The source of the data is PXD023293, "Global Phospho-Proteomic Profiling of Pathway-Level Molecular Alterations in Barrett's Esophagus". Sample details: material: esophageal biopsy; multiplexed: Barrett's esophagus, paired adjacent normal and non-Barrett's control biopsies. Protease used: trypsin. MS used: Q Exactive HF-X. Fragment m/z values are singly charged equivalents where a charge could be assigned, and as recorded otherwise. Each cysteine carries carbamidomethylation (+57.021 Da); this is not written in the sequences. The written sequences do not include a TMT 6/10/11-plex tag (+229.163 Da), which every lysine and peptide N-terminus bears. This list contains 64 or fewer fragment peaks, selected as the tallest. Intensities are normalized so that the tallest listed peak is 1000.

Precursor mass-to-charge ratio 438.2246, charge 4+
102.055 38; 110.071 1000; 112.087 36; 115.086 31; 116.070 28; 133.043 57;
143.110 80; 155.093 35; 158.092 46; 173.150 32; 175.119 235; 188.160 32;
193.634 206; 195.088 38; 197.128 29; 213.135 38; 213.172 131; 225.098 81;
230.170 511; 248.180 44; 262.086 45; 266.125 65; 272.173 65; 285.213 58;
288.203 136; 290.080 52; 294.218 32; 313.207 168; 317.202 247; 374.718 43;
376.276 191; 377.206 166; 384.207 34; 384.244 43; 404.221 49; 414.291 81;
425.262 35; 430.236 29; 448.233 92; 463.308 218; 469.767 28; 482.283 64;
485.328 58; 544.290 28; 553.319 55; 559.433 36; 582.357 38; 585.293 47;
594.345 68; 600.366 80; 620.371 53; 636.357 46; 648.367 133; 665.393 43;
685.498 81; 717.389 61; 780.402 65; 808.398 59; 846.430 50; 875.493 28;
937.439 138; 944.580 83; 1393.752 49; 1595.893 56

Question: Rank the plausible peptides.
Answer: SPPHCELM[+15.9949]AGHLR, 99%

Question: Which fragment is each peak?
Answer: immonium E = 102.06, immonium H = 110.07, immonium R-NH3 = 112.09, immonium C(cam) = 133.04, y1-NH3 = 158.09, y1 = 175.12, y3 2+ = 213.14, intact tag = 230.17, int. AGH = 266.13, y2 = 288.20, b1 = 317.20, y3 = 425.26, y4 = 482.28, y5 = 553.32, a4 = 620.37, y6-CH4SO = 636.36, b4 = 648.37, a5 = 780.40, b5 = 808.40, b6 = 937.44

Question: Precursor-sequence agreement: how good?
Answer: The expected m/z is 438.2236, making the error +2.3 ppm.